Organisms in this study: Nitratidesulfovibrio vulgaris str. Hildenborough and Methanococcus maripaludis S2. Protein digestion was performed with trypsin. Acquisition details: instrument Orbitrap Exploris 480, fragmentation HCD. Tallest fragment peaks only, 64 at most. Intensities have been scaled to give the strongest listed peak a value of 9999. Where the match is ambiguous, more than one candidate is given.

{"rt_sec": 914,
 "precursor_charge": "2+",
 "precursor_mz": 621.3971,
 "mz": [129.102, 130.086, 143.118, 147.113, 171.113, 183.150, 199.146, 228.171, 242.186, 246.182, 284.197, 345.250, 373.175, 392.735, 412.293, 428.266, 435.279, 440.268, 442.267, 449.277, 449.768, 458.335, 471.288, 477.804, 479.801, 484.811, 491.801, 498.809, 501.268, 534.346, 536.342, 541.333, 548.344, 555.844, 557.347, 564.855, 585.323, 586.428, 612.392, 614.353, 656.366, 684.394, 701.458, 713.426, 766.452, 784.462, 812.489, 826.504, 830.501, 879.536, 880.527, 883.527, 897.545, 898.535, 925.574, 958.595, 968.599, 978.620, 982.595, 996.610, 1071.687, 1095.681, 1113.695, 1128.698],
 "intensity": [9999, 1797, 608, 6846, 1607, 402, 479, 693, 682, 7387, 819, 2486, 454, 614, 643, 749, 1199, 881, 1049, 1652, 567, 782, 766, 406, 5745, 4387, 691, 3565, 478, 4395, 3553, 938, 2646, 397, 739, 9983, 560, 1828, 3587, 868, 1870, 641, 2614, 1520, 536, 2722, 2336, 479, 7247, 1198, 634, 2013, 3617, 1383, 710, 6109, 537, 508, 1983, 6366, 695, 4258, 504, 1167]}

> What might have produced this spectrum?
IGIKEDKIVVK, probability 0.99

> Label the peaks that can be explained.
147.113 [y1], 246.182 [y2], 345.250 [y3], 458.335 [y4], 586.428 [y5], 701.458 [y6], 830.501 [y7], 958.595 [y8], 479.801 [y8++], 1071.687 [y9], 536.342 [y9++], 1128.698 [y10], 564.855 [y10++], 171.113 [b2], 284.197 [b3], 412.293 [b4], 541.333 [b5], 656.366 [b6], 784.462 [b7], 392.735 [b7++], 897.545 [b8], 449.277 [b8++], 996.610 [b9], 498.809 [b9++], 1095.681 [b10], 548.344 [b10++], 129.102 [y1-H2O], 130.086 [y1-NH3], 228.171 [y2-H2O], 812.489 [y7-H2O], 471.288 [y8-NH3++], 555.844 [y10-H2O++], 766.452 [b7-H2O], 879.536 [b8-H2O], 440.268 [b8-H2O++], 143.118 [a2], 612.392 [p-H2O++], 199.146 [internal-VV], 242.186 [internal-IK], 373.175 [internal-KED], 501.268 [internal-KEDK]

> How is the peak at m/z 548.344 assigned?
m/z 548.344 represents b10++, namely the first 10 residues (IGIKEDKIVV), charge 2+.

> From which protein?
Large ribosomal subunit protein uL10 (rpl10, Q6M0L1, Methanococcus maripaludis), residues 159 to 169.

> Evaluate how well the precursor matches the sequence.
Theory gives m/z 621.3950; the error is then +3.4 ppm.